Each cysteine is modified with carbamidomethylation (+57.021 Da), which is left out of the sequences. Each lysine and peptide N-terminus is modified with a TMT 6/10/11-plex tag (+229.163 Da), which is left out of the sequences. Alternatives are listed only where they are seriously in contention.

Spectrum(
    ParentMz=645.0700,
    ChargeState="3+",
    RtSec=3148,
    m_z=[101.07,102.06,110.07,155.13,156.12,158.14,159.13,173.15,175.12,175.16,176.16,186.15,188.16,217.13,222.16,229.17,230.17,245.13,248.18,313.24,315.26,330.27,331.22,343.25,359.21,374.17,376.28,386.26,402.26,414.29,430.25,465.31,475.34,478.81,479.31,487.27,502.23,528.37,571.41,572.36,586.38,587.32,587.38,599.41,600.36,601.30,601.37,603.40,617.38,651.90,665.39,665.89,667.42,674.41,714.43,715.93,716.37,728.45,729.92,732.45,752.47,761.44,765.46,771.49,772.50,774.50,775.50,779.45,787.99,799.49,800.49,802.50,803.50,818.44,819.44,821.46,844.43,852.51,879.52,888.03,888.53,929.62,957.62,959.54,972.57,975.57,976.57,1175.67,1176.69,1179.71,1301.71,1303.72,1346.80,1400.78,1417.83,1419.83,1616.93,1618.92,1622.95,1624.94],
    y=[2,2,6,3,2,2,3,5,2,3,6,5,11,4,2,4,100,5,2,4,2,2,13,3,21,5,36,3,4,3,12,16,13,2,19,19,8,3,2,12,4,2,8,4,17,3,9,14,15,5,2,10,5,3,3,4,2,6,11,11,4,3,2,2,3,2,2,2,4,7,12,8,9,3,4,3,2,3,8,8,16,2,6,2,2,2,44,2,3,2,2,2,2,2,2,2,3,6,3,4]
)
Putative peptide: EAGLKPFEQVK
Conf.: fairly high
Mods: only the fixed ones | Elemental formula: C81[13C]12H152N17[15N]3O23 | Calculated monoisotopic mass: 1932.1653 Da | Mass error: +11.8 ppm | Intensity explained: 62% | Backbone bonds with an ion: 10 of 10 | Protein match: Long-chain-fatty-acid--CoA ligase 1 (Acsl1, P41216) | Precursor neutral mass: 1932.188 Da
Peak labels:
- imm(Q), 101.07
- imm(E), 102.06
- internal PF-CO, 217.13
- cleaved tag, 230.17
- internal PF, 245.13
- a1, 331.22
- b1, 359.21
- internal PFE, 374.17
- y1, 376.28
- a2, 402.26
- b2, 430.25
- y2, 475.34
- b5²⁺, 479.31
- b3, 487.27
- internal PFEQ, 502.23
- internal GLK, 528.37
- a4, 572.36
- y3-NH3, 586.38
- internal AGLK, 599.41
- b4, 600.36
- internal PFEQV, 601.30
- b7²⁺, 601.37
- y3, 603.40
- b8²⁺, 665.89
- y7²⁺, 667.42
- y4-H2O, 714.43
- b9²⁺, 729.92
- y4, 732.45
- y9²⁺, 752.47
- b10²⁺, 779.45
- y10²⁺, 787.99
- y5, 879.52
- a5, 929.62
- b5, 957.62
- y6-NH3, 959.54
- y6, 976.57

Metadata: Taxonomy: Mus musculus. The sample: material: skeletal muscle. Proteins were digested with trypsin. MS/MS acquired on Q Exactive HF.